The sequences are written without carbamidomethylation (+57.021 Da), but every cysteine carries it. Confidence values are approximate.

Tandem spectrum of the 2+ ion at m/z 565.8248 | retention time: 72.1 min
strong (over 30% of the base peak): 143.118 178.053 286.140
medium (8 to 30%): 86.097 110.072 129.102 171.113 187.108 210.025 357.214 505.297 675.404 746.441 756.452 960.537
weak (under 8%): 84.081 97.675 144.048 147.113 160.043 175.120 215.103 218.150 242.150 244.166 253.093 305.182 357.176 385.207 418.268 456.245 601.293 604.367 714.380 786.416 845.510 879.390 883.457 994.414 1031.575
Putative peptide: VADVAAVSLSAK - near certain, 99%
Formula: C49H87N13O17; Monoisotopic mass: 1129.6343 Da; Precursor error: +0.7 ppm; Explained intensity: 59%; Bond coverage: 11 of 11; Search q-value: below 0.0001; Source protein: Major vault protein (LtaPh_0500700, A0A640KE01); Taxon: Leishmania tarentolae
Labelled peaks: {"147.113": "y1", "218.150": "y2", "305.182": "y3", "418.268": "y4", "505.297": "y5", "604.367": "y6", "675.404": "y7", "746.441": "y8", "845.510": "y9", "960.537": "y10", "1031.575": "y11", "171.113": "b2", "286.140": "b3", "385.207": "b4", "456.245": "b5", "129.102": "y1-18", "143.118": "a2", "357.214": "a4", "187.108": "internal-VS", "215.103": "internal-DV", "242.150": "internal-VAA", "357.176": "internal-ADVA", "84.081": "imm K-17", "86.097": "imm L/I"}

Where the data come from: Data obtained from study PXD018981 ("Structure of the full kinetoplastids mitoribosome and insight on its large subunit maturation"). The study covers Leishmania tarentolae and Trypanosoma cruzi cruzi. Proteins were cut into peptides with trypsin. Mass spectrometer: Q Exactive. Fragmentation method: HCD.